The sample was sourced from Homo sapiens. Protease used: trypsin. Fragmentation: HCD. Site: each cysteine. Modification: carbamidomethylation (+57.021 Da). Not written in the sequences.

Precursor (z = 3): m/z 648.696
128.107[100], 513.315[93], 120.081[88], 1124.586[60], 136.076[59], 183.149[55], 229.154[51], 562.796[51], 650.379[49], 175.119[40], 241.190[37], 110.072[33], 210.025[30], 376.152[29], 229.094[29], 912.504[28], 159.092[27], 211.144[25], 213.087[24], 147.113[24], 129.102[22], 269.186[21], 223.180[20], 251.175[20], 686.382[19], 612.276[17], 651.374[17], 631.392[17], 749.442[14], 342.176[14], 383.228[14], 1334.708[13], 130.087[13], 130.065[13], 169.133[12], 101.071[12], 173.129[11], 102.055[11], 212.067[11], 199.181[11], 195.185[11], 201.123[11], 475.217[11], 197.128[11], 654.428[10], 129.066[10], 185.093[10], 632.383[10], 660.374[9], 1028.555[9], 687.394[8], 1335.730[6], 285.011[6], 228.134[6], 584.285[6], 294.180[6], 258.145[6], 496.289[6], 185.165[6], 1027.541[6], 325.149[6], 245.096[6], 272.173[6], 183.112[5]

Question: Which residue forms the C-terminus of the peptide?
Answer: Arginine [R].

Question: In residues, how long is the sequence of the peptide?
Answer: It contains 16 residues.

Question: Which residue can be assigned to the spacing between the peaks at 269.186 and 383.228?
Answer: The gap comes to 114.042. The residue that fits is asparagine (N), residue mass 114.043.

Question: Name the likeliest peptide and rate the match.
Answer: [+42.0106]-LLNNLPLPDYVHPQLR - 99%

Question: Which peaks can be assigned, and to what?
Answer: 101.07 = immonium Q | 110.07 = immonium H | 128.11 = a1+ | 136.08 = immonium Y | 175.12 = y1+ | 183.15 = LP-CO internal | 185.09 = PD-CO internal | 211.14 = LP internal | 213.09 = PD internal | 228.13 = LN internal | 229.09 = NN internal | 241.19 = a2+ | 251.18 = b2-H2O+ | 269.19 = b2+ | 342.18 = LNN internal | 376.15 = PDY internal | 383.23 = b3+ | 475.22 = PDYV internal | 496.29 = y4-NH3+ | 513.32 = y4+ | 562.80 = y9++ | 612.28 = PDYVH internal | 650.38 = y5+ | 749.44 = y6+ | 912.50 = y7+ | 1027.54 = y8+ | 1124.59 = y9+ | 1334.71 = y11+

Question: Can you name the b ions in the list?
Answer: b2 and b3.

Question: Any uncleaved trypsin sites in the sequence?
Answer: No missed cleavages.

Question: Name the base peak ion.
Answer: mz=128.107; ion=a1+; description=the first residue (L), charge 1+, minus CO